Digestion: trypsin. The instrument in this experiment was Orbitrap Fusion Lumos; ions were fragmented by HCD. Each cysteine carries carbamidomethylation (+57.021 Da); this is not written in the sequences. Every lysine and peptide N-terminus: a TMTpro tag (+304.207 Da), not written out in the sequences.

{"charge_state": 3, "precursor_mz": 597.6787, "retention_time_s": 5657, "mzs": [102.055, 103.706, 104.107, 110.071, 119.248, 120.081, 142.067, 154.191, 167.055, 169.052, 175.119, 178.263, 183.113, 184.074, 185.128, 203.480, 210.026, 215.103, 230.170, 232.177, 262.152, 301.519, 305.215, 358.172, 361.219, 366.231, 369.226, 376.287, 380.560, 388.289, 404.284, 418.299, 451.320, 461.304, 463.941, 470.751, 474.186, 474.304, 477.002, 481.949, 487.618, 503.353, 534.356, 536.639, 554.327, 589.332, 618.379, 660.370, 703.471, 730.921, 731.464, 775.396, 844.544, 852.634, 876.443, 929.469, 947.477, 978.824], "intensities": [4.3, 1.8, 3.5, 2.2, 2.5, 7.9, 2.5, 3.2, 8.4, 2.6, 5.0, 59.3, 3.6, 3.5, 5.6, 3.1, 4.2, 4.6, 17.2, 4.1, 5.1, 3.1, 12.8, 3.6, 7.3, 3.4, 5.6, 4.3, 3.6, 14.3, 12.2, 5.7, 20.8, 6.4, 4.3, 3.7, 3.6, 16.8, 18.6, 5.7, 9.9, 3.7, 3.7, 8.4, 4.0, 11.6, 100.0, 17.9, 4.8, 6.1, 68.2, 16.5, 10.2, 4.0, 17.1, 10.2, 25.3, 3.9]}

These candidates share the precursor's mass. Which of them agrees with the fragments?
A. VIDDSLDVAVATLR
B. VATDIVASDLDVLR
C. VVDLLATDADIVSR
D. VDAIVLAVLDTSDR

Option: C; peptide: VVDLLATDADIVSR.

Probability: 99%
Labelled peaks:
* 618.379 = b3
* 731.464 = b4
* 947.477 = y9
* 660.370 = y6
* 876.443 = y8
* 474.304 = y4
* 775.396 = y7
* 305.215 = whole tag
* 404.284 = b1
* 589.332 = y5
* 844.544 = b5
* 929.469 = y9-H2O
* 361.219 = y3
* 185.128 = LA internal
* 262.152 = y2
* 175.119 = y1
* 703.471 = a4
* 215.103 = VD internal
* 376.287 = a1
* 503.353 = b2